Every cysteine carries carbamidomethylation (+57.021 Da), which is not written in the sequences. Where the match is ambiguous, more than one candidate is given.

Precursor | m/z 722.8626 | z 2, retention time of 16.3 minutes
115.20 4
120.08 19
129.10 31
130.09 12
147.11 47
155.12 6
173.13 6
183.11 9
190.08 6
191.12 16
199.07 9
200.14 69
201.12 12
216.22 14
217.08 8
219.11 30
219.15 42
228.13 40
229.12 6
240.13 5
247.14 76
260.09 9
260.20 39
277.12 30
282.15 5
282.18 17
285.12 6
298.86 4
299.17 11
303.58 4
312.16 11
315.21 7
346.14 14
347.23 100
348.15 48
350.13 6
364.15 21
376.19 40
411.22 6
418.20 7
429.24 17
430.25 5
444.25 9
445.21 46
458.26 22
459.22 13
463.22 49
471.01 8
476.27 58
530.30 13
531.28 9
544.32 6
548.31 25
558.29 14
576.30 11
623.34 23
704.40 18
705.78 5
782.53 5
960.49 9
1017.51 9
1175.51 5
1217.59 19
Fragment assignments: 147.11 is y1 +K, 544.32 is y4 +HLF, 960.49 is y9, 1017.51 is y10 +G, 1217.59 is y12 +AE, 228.13 is b2 +NI, 299.17 is b3 +A, 129.10 is y1-18, 130.09 is y1-17, 282.15 is b3-17, 200.14 is a2, 120.08 is immonium F
Hits:
#1 NIAEGGSTGNHLFK	probable, 90%
Chemical formula: C62H97N19O21
Calculated monoisotopic mass: 1443.7106 Da
Precursor error: +0.0 ppm
Intensity explained: 22%
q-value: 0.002
From protein: Ribosomal protein L30P (H312_02531, A0A059EYW2)
Position in protein: 218-231
Organism: Anncaliia algerae
Order not shown by the fragments: N1-I2, G6-N10, H11-F13

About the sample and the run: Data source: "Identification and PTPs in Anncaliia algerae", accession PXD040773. Sample: Anncaliia algerae. Sample details: material: purified polar tubes from germinated spores; extract: total extract: 2.5% SDS with 100 mM DTT. Proteolysis was carried out with trypsin. Instrument = Q Exactive HF; fragmentation = HCD.